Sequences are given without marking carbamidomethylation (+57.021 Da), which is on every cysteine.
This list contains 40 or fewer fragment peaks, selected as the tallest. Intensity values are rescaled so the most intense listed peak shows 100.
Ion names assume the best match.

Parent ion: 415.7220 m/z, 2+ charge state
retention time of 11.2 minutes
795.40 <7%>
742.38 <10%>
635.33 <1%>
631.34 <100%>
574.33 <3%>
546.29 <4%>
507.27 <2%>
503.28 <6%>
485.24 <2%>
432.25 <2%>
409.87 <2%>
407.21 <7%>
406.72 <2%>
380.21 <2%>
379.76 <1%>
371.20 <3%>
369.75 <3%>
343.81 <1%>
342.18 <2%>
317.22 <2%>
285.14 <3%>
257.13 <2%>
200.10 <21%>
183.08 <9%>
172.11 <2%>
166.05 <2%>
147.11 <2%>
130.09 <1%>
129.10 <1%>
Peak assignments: 147.11 y1 +K, 317.22 y3 +AV, 432.25 y4 +D, 503.28 y5 +A, 574.33 y6 +A, 631.34 y7 +G, 380.21 y8^2+ +Q, 200.10 b2 +AQ, 257.13 b3 +G, 129.10 y1-H2O, 130.09 y1-NH3, 742.38 y8-NH3, 371.20 y8-H2O^2+, 183.08 b2-NH3, 172.11 a2, 406.72 precursor-H2O^2+, 407.21 precursor-NH3^2+
Top hit: AQGAADAVK (99%)
Modifications: none
Mass error: +0.1 ppm
Cleavages seen: 7 of 8
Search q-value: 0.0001
Neutral mass: 829.429 Da
Order not shown by the fragments: A7-V8

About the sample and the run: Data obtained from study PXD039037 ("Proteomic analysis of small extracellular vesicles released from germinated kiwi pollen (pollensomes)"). The sample originates from Actinidia chinensis. Sample conditions: material: extracellular vesicles from pollen; treatment: germinated pollen; medium: germination medium (10% sucrose, boric acid, calcium nitrate). Proteolysis: trypsin. The spectra were recorded on TripleTOF 6600.